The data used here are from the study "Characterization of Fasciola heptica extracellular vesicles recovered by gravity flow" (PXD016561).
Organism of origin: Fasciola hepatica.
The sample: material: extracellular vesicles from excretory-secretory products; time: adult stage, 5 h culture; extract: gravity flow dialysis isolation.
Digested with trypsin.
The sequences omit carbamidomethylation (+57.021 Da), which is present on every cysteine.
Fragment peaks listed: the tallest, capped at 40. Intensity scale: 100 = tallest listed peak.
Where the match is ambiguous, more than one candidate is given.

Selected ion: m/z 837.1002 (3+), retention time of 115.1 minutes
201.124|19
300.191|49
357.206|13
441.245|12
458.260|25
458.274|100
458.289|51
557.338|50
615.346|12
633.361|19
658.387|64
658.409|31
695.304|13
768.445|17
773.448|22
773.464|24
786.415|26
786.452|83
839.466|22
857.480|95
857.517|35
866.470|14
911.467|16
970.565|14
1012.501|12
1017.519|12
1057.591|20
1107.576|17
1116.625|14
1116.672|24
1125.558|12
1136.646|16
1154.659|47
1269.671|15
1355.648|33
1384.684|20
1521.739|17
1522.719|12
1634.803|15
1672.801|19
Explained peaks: y4 (458.27), y5 +V (557.34), y6 +T (658.39), y7 +Q (786.45), y8 +A (857.48), y9 +I (970.57), y10 +S (1057.59), y11 +P (1154.66), y12 +D (1269.67), y13 +D (1384.68), b2 +SL (201.12), b3 +V (300.19), b6 +IGY (633.36), b8 +YD (911.47), b9 +T (1012.50), b12 +IDD (1355.65), y4-NH3 (441.25), y7-H2O (768.45), y8-H2O (839.47), y11-H2O (1136.65), b6-H2O (615.35), b10-H2O (1107.58), b14-H2O (1521.74), b15-H2O (1634.80)
Proposed peptide: SLVIGYYDTIDDPSIAQTVPSVR
Posterior probability: 99%
Alternatives: none
Modifications: none
Formula: C112H177N27O38
Calculated monoisotopic mass: 2508.2748 Da
Mass error: +1.6 ppm
Explained intensity: 69%
Backbone bonds with an ion: 15 of 22
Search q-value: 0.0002
Residues whose order the peaks leave open: S1-L2, I4-Y6, Y7-D8, P20-R23